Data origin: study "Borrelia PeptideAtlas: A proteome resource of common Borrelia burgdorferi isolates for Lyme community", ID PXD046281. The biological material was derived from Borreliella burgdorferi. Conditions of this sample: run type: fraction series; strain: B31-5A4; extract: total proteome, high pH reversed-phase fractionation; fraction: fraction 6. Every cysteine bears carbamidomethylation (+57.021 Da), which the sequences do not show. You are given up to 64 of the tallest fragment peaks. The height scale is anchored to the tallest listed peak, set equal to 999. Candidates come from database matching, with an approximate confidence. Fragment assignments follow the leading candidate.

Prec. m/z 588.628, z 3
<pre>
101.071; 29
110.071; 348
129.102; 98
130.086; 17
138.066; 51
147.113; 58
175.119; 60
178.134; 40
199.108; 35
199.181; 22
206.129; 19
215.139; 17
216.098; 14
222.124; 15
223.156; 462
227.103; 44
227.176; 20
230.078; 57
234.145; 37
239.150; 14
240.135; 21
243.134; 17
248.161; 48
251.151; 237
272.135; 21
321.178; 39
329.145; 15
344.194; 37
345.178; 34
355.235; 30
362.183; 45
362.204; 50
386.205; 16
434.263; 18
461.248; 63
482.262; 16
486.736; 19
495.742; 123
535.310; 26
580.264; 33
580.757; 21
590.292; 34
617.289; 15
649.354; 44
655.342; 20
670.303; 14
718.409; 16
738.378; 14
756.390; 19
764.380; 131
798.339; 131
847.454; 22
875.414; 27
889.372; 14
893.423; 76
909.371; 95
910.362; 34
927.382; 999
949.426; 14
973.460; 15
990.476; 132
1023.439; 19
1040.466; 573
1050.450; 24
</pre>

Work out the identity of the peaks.
a1 at 101.071; y1-H2O at 129.102; y1-NH3 at 130.086; y1 at 147.113; y2 at 234.145; b2-H2O at 239.150; b2-NH3 at 240.135; y3 at 321.178; b3 at 386.205; y4 at 434.263; b4-NH3 at 482.262; y9-H2O++ at 486.736; y9++ at 495.742; y5 at 535.310; y6 at 649.354; b6-H2O at 655.342; b7-H2O at 756.390; y7 at 764.380; y8-H2O at 875.414; y8 at 893.423; y9 at 990.476

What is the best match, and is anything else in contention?
1. QKEISSTPEN(deam)NTLSSK (0.95)

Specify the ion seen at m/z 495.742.
Peak at m/z 495.742, assigned y9++: the last 9 residues (PENNTLSSK), charge 2+.

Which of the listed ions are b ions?
b3.